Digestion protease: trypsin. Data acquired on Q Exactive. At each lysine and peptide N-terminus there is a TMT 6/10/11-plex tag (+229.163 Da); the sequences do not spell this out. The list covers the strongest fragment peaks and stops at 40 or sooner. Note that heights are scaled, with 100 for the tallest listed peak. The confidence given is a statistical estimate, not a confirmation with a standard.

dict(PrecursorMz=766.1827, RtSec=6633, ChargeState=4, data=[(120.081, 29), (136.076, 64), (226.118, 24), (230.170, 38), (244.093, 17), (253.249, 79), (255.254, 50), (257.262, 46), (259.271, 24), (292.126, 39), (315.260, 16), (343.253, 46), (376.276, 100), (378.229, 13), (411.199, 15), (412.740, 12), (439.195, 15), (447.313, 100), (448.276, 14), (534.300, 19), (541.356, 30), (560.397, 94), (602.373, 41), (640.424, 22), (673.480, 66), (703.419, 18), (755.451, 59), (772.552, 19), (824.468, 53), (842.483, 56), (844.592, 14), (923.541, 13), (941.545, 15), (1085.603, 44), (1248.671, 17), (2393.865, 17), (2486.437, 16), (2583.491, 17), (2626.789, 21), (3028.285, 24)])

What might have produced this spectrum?
LPTVDSVSGYLESVQDEVAAVLIAK
Reliability: very high, 99%

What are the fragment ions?
immonium Y 136.076, whole tag 230.170, internal QD 244.093, a1 315.260, b1 343.253, y1 376.276, y2 447.313, b3 541.356, y3 560.397, b4 640.424, y4 673.480, b5 755.451, y5 772.552, b6-H2O 824.468, b6 842.483, b7-H2O 923.541, b7 941.545, b9 1085.603, b10 1248.671

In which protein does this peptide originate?
Protein transport protein SEC23 (KIW84_030808, A0A9D4XQC0, Pisum sativum), residues 594 to 618.

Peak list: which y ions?
y1, y2, y3, y4 and y5.

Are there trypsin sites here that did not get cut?
Zero.

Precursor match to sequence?
From the calculated m/z, 766.1823, an error of +0.5 ppm follows.